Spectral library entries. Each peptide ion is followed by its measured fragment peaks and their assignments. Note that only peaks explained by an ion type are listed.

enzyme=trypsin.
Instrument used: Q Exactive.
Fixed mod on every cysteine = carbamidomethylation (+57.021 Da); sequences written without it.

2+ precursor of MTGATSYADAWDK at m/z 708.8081
205.101|47 [a2]
207.114|86 [int. YA-28]
215.086|14 [b2-18]
230.114|15 [int. TGA]
233.096|35 [b2]
235.109|100 [int. YA]
262.140|58 [y2]
272.107|13 [b3-18]
290.117|16 [b3]
448.224|13 [y3]
519.255|19 [y4]
634.282|32 [y5]
705.327|18 [y6]
868.389|19 [y7]
955.421|38 [y8]
1056.462|17 [y9]
1184.523|45 [y11]
1285.569|14 [y12]
Confidence: firm

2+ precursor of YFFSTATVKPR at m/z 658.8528
173.129|19 [int. TV-28]
175.120|26 [y1]
183.113|7 [int. TV-18]
201.124|5 [int. TV]
235.108|4 [int. FS]
272.172|23 [y2]
283.145|100 [a2]
311.140|48 [b2]
400.267|8 [y3]
458.212|4 [b3]
499.336|7 [y4]
600.383|28 [y5]
671.421|33 [y6]
772.471|31 [y7]
859.504|57 [y8]
1006.568|63 [y9]
Confidence: firm

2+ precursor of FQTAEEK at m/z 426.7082
84.045|4 [immonium E-18]
84.081|6 [immonium K-17]
101.071|2 [immonium Q]
102.055|4 [immonium E]
120.081|100 [immonium F]
129.102|11 [y1-18]
130.086|4 [y1-17]
145.097|2 [int. TA-28]
147.113|8 [y1]
173.092|5 [int. TA]
258.144|6 [y2-18]
259.108|5 [b2-17]
276.130|10 [b2]
276.156|5 [y2]
302.135|4 [int. TAE]
344.168|2 [y6-18^2]
405.197|2 [y3]
418.200|2 [prec-17^2]
476.234|5 [y4]
577.284|23 [y5]
688.316|9 [y6-17]
705.344|4 [y6]
Confidence: firm

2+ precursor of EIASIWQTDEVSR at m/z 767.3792
173.129|15 [int. SI-28]
175.118|24 [y1]
185.128|13 [int. IA]
201.123|9 [int. SI]
215.139|100 [a2]
225.123|15 [b2-18]
243.132|95 [b2]
296.158|8 [b3-18]
383.192|32 [b4-18]
401.203|8 [b4]
490.262|10 [y4]
496.272|12 [b5-18]
706.337|13 [y6]
834.386|31 [y7]
1020.474|80 [y8]
1133.543|10 [y9]
1220.591|13 [y10]
1291.624|15 [y11]
Confidence: firm